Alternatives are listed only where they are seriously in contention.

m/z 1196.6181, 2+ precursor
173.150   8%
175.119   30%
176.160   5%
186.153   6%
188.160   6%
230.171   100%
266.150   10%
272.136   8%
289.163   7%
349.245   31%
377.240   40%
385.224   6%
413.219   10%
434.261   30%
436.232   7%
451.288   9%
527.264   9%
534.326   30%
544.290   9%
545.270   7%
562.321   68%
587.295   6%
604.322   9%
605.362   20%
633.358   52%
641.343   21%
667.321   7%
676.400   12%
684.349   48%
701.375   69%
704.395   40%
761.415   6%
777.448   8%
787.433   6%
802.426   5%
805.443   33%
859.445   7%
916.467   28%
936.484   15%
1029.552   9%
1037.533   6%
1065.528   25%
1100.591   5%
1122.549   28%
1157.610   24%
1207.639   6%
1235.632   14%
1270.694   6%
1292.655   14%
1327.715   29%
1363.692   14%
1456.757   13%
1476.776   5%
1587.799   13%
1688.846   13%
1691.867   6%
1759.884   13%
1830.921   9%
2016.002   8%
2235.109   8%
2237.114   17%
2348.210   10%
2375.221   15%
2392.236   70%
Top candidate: [+229.1629]-FGQAATMEGIGAIGGTPPAFNR 0.99
Theoretical neutral mass: 2391.2208 Da
Bond coverage: 20 of 21
Order taken from the database: P18-A19
Peak assignments: 175.119 [y1], 230.171 [cleaved tag], 266.150 [int. PPA], 272.136 [y2-NH3], 289.163 [y2], 349.245 [a1], 377.240 [b1], 413.219 [int. PPAF], 434.261 [b2], 436.232 [y3], 527.264 [int. PPAFN], 534.326 [a3], 562.321 [b3], 587.295 [y5-NH3], 604.322 [y5], 605.362 [a4], 633.358 [b4], 676.400 [a5], 684.349 [y6-NH3], 701.375 [y6], 704.395 [b5], 777.448 [a6], 787.433 [b6-H2O], 802.426 [y7], 805.443 [b6], 859.445 [y8], 916.467 [y9], 936.484 [b7], 1029.552 [y10], 1037.533 [a8], 1065.528 [b8], 1100.591 [y11], 1122.549 [b9], 1157.610 [y12], 1207.639 [a10], 1235.632 [b10], 1270.694 [y13], 1292.655 [b11], 1327.715 [y14], 1363.692 [b12], 1456.757 [y15], 1476.776 [b13], 1587.799 [y16], 1688.846 [y17], 1691.867 [b16], 1759.884 [y18], 1830.921 [y19], 2016.002 [y21], 2392.236 [p]

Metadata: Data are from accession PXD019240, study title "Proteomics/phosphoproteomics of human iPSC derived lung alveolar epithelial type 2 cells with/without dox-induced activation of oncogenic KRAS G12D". The analysed material came from Homo sapiens. Conditions of this sample: strain: iPSC line with NKX2-1 GFP and SFTPC tdTomato reporters; material: iPSC-derived alveolar epithelial type 2 cells; genotype: doxycycline-inducible KRAS G12D in AAVS1; extract: whole proteome; tmt mix: doxycycline vs vehicle. Digestion: trypsin. Which instrument? Q Exactive HF-X. Peaks come from MaxQuant's processed lists, in which most multiply charged fragments are given as 1+.